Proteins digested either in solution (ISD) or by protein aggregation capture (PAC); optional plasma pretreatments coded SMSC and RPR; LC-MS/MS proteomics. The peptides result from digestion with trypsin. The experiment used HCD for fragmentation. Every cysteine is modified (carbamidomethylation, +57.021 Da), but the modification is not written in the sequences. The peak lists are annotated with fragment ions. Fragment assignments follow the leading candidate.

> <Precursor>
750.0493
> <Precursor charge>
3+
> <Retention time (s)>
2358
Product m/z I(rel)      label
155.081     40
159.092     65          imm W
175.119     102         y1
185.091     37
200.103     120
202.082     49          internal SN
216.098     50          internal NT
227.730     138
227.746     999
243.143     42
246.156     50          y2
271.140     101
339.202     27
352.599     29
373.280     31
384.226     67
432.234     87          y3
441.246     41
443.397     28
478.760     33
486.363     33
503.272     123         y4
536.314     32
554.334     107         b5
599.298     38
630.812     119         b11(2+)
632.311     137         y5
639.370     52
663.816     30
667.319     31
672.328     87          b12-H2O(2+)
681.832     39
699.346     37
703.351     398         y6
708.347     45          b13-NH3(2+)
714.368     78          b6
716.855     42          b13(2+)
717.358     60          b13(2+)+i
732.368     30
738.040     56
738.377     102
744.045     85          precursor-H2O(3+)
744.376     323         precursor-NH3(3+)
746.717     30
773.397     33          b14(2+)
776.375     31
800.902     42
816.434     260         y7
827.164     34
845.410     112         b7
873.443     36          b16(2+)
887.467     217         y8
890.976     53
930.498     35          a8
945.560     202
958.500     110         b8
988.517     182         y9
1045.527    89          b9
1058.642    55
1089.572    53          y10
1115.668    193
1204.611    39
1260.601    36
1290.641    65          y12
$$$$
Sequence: VQRAVCMLSNTTAIAEAWAR
Certainty: 99%
Modifications: only the fixed ones
Molecular formula: C95H158N30O29S2
Theoretical neutral mass: 2247.1252 Da
Precursor mass error: +0.4 ppm
Bond coverage: 15 of 19
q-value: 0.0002
Observed mass: 2247.126 Da
Residues the ladder does not order: V1-V5